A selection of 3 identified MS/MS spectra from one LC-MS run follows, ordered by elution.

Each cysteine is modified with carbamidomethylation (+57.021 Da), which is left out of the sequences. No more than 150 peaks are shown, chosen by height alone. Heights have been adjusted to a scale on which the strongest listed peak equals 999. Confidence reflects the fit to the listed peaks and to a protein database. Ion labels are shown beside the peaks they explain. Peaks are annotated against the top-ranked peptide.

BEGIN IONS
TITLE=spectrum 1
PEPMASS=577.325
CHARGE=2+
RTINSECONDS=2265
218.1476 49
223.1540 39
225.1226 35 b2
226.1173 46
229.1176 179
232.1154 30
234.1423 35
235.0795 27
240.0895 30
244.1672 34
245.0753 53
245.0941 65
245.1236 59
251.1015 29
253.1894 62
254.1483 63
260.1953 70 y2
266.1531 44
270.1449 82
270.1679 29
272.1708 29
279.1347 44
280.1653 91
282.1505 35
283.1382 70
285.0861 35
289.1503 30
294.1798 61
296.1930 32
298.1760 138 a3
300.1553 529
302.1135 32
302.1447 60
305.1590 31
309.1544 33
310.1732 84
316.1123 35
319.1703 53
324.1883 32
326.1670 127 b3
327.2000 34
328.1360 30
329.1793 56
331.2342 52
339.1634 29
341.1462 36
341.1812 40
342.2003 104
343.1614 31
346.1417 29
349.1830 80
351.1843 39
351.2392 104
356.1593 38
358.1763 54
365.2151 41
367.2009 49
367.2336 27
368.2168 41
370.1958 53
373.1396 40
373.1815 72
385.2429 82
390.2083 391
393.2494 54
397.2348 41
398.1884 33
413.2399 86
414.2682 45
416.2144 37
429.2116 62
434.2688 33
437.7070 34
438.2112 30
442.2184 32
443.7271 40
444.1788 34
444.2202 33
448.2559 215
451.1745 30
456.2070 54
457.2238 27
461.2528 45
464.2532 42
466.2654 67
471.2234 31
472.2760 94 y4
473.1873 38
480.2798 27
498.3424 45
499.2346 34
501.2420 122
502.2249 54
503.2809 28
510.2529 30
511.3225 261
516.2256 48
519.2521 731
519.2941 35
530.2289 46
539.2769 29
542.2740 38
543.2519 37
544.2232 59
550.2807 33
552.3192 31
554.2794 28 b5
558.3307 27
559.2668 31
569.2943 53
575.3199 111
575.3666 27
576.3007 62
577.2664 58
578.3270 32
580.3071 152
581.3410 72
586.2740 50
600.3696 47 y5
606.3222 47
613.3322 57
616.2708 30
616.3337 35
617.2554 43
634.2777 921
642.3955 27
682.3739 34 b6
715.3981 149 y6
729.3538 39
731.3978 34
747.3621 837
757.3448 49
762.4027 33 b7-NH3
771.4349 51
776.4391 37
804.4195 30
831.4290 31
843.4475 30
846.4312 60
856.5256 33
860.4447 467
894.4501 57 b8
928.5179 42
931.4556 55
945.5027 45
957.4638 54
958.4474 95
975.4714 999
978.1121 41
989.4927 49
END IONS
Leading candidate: (-17.03)-QITIDKPDIK, probability 90%
Monoisotopic mass: 1152.6390 Da
Bond coverage: 6 of 9
Neutral mass: 1152.635 Da
Order not fixed by the main ion series: Q1-I2, P7-D8, I9-K10

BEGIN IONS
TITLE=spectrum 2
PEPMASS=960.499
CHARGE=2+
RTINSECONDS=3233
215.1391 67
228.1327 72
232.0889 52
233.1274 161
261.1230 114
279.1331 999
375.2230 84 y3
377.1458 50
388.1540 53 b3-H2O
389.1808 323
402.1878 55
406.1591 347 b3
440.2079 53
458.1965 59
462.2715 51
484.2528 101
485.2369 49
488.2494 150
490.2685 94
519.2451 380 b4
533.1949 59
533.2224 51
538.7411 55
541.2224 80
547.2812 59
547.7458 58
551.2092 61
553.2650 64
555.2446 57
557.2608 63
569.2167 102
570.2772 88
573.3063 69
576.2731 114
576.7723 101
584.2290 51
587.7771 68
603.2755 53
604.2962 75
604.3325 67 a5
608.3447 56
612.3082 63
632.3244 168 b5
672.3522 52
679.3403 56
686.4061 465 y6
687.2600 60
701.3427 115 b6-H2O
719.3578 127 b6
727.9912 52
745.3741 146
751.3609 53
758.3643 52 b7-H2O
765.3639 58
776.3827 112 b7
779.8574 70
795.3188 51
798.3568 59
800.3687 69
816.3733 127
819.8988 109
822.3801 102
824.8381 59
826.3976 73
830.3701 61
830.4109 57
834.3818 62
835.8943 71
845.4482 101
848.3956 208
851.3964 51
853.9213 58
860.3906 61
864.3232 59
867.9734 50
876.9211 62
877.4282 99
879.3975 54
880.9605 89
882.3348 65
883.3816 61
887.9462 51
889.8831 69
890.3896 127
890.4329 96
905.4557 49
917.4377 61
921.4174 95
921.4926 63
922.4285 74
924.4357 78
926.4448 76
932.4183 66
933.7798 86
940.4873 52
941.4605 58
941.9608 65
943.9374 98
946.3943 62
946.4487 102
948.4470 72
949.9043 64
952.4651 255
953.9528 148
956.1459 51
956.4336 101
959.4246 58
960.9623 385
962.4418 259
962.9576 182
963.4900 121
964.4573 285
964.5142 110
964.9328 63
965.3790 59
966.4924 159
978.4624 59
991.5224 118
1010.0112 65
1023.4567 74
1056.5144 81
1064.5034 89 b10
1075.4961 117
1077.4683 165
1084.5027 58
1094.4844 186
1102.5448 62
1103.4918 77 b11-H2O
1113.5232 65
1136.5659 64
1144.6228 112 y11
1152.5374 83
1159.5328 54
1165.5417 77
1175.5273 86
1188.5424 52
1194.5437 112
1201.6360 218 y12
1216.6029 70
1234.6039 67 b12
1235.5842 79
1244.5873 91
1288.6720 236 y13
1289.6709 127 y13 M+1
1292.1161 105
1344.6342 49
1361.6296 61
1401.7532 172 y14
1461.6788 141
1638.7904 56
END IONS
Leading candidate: FEEIISGSNSGLPTIEVK, probability 90%
Monoisotopic mass: 1918.9888 Da
Bond coverage: 8 of 17
Neutral mass: 1918.983 Da
Order not fixed by the main ion series: F1-E3, S8-S10, G11-L12, P13-I15, E16-K18

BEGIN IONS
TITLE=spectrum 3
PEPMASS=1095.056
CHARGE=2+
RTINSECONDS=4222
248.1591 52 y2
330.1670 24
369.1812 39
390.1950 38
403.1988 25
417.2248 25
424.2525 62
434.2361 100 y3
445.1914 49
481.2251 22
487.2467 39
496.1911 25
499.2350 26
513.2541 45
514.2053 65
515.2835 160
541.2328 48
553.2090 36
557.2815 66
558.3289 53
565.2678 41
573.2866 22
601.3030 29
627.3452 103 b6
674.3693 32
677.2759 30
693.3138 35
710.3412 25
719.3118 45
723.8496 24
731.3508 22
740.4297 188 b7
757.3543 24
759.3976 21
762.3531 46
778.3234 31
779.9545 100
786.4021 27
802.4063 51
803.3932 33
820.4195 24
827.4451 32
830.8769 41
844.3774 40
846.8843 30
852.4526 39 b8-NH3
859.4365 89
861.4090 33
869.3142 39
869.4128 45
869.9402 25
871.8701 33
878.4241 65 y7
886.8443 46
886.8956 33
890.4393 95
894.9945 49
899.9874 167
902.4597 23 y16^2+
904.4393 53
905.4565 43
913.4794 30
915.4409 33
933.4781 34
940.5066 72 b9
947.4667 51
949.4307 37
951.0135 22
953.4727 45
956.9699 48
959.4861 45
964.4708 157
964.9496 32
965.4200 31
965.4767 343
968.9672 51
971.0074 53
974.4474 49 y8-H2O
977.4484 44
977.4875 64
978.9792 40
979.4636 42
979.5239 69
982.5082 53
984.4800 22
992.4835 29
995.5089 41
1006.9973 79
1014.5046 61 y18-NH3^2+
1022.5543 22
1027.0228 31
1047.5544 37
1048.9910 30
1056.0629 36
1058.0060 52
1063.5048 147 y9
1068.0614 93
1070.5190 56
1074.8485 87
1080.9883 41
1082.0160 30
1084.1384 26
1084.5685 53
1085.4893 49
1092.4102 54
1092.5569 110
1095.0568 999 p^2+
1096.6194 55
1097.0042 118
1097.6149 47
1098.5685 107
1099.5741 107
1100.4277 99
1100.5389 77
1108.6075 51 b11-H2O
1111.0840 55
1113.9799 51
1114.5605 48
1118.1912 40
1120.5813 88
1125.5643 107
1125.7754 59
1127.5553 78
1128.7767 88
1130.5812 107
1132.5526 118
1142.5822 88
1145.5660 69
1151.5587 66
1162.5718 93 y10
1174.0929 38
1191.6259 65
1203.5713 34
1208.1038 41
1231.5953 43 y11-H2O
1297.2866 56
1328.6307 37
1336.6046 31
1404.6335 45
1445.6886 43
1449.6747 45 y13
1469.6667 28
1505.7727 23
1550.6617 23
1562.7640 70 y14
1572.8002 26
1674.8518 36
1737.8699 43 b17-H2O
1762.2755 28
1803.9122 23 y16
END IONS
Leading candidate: SGLQQLIEASVANEESVWTK, probability 90%
Monoisotopic mass: 2188.1012 Da
Bond coverage: 9 of 19
Neutral mass: 2188.097 Da
Order not fixed by the main ion series: S1-Q4, Q5-L6, E8-A9, A12-N13, E14-V17, T19-K20

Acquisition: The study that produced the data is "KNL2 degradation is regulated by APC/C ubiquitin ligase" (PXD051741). The material is from Arabidopsis thaliana. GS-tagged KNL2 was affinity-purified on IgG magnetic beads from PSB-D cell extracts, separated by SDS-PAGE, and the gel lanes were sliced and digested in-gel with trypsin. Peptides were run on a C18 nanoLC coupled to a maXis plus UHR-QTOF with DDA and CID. Conditions of this sample: extract: IgG bead affinity purification, in-gel tryptic digest. Cleavage enzyme: trypsin. Instrument = maXis.